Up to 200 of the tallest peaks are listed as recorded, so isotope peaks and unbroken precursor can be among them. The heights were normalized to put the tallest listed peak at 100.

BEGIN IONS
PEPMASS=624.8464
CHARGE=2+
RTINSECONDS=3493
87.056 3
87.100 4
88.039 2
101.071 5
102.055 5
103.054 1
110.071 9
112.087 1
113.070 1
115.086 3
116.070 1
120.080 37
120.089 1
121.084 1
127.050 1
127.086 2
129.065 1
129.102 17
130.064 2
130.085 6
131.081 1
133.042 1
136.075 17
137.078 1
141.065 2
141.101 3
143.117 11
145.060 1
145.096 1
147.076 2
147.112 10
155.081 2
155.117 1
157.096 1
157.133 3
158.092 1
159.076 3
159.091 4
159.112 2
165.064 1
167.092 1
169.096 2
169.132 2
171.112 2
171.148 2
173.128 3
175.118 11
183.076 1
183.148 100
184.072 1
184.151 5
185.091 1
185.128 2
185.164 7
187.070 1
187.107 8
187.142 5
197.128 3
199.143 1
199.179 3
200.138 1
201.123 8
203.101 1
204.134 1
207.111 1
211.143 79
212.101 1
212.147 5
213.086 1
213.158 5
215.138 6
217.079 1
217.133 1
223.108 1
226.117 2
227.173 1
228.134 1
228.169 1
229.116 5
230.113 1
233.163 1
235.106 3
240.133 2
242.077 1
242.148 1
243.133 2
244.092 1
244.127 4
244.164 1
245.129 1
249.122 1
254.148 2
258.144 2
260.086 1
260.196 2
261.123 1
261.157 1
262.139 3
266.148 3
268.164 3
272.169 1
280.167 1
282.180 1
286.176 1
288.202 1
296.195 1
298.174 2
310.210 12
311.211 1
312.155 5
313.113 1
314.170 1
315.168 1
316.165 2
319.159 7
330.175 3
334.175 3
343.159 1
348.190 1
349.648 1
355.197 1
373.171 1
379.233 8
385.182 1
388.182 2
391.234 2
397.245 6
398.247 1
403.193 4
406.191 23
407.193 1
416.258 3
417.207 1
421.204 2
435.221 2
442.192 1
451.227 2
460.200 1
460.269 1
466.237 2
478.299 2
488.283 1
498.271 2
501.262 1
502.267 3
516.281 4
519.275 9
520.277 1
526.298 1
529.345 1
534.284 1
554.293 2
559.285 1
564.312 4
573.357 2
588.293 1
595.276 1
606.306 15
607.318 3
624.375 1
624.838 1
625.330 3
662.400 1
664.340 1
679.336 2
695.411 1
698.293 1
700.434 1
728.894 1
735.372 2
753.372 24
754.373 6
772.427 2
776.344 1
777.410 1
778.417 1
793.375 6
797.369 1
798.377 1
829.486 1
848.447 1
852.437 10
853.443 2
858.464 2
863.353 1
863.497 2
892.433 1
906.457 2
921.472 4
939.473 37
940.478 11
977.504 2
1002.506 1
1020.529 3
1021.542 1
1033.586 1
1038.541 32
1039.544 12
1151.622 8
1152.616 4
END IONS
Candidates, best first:
1) PLVSVFSLSGDK: firm
Formula: C57H93N13O18
Theoretical neutral mass: 1247.6762 Da
Backbone bonds with an ion: 11 of 11
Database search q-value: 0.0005
Fragment ions: 147.112 (y1); 262.139 (y2); 319.159 (y3); 406.191 (y4); 519.275 (y5); 606.306 (y6); 753.372 (y7); 852.437 (y8); 939.473 (y9); 1038.541 (y10); 1151.622 (y11); 211.143 (b2); 310.210 (b3); 397.245 (b4); 129.102 (y1-H2O); 130.085 (y1-NH3); 244.127 (y2-H2O); 388.182 (y4-H2O); 501.262 (y5-H2O); 588.293 (y6-H2O); 1020.529 (y10-H2O); 379.233 (b4-H2O); 478.299 (b5-H2O); 183.148 (a2); 624.838 (precursor^2+); 127.050 (internal-SG-H2O); 145.060 (internal-SG); 159.112 (internal-VS-CO); 169.096 (internal-VS-H2O); 173.128 (internal-SL-CO); 185.164 (internal-LV-CO); 187.107 (internal-VS); 201.123 (internal-SL); 207.111 (internal-FS-CO); 213.158 (internal-LV); 235.106 (internal-FS); 240.133 (internal-LSG-H2O); 242.077 (internal-SGD-H2O); 258.144 (internal-LSG); 260.086 (internal-SGD); 268.164 (internal-VSV-H2O); 286.176 (internal-VSV); 316.165 (internal-SVF-H2O); 334.175 (internal-SVF); 348.190 (internal-FSL); 373.171 (internal-LSGD); 421.204 (internal-SVFS); 435.221 (internal-FSLS); 88.039 (imm. D); 120.080 (imm. F); 121.084 (imm. F 13C); 184.151 (a2 13C); 212.147 (b2 13C); 245.129 (y2-H2O 13C); 311.211 (b3 13C); 398.247 (b4 13C); 407.193 (y4 13C); 520.277 (y5 13C); 754.373 (y7 13C); 853.443 (y8 13C); 940.478 (y9 13C); 1021.542 (y10-H2O 13C); 1039.544 (y10 13C); 1152.616 (y11 13C)

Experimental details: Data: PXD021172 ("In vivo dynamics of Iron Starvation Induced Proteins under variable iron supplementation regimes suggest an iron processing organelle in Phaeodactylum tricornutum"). The sample was sourced from Phaeodactylum tricornutum. Sample conditions: material: cells. enzyme=trypsin. Recorded on Q Exactive Plus.